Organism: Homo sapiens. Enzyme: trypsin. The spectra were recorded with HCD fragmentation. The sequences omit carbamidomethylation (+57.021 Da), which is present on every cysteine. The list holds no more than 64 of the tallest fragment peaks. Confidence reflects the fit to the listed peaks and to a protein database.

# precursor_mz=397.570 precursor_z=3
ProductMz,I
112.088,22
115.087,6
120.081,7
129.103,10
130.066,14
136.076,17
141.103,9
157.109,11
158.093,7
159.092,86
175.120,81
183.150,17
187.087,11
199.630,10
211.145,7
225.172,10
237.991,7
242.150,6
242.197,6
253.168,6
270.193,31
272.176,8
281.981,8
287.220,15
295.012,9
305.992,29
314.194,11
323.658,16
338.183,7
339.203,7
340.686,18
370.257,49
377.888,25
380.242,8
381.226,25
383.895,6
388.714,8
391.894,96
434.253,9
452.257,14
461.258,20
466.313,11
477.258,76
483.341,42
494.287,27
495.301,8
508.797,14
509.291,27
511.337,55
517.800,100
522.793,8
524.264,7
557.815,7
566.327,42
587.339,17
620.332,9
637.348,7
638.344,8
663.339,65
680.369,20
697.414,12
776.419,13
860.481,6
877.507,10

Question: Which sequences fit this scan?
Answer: RLQIWYRR (0.99)

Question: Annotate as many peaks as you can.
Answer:
112.088  imm R-NH3
136.076  imm Y
157.109  y(1)-H2O+
158.093  y(1)-NH3+
159.092  imm W
175.120  y(1)+
199.630  b(3)++
242.150  internal LQ
242.197  a(2)+
253.168  b(2)-NH3+
270.193  b(2)+
314.194  y(2)-NH3+
340.686  y(4)++
370.257  a(3)+
380.242  b(3)-H2O+
381.226  b(3)-NH3+
388.714  y(5)-NH3++
391.894  prec-NH3+++
461.258  y(6)++
477.258  y(3)-NH3+
483.341  a(4)+
494.287  y(3)+
508.797  b(7)++
509.291  y(7)-NH3++
511.337  b(4)+
517.800  y(7)++
663.339  y(4)-NH3+
680.369  y(4)+
697.414  b(5)+
776.419  y(5)-NH3+
860.481  b(6)+

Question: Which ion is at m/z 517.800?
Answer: The annotation at m/z 517.800 is y(7)++, which stands for the last 7 residues (LQIWYRR), charge 2+.

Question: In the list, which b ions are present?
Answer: b2, b3, b4, b5, b6 and b7.

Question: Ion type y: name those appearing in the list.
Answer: y1, y3, y4, y6 and y7.

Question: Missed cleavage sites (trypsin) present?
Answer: 2 skipped, after R1 and R7.